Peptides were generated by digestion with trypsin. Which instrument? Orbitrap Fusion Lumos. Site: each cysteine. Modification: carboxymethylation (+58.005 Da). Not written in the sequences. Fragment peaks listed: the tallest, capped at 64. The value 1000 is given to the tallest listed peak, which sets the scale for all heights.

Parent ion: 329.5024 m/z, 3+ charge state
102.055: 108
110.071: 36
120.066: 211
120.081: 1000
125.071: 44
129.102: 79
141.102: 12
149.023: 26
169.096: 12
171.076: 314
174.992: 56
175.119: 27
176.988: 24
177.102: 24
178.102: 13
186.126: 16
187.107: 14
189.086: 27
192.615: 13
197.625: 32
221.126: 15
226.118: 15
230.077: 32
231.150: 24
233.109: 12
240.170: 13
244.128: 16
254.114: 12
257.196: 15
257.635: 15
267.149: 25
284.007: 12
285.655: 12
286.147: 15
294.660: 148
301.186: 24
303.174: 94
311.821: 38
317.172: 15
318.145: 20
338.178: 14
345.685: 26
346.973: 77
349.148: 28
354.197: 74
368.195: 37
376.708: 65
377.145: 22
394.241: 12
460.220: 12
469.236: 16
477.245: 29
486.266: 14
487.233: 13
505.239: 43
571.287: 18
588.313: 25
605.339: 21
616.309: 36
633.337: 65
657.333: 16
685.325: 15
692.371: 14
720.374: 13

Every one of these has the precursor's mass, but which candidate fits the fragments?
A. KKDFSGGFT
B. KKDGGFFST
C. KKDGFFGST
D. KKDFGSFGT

B, sequence KKDGGFFST.

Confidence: fairly high, 95%
Assigned peaks:
  102.06 y1-H2O
  120.07 y1
  120.08 immonium F
  129.10 b2²⁺
  178.10 b3-NH3²⁺
  189.09 y2-H2O
  230.08 internal DGG
  240.17 b2-NH3
  244.13 internal KD
  257.20 b2
  317.17 b6²⁺
  377.15 internal DGGF
  469.24 b5-NH3
  486.27 b5
  605.34 a6
  616.31 b6-NH3
  633.34 b6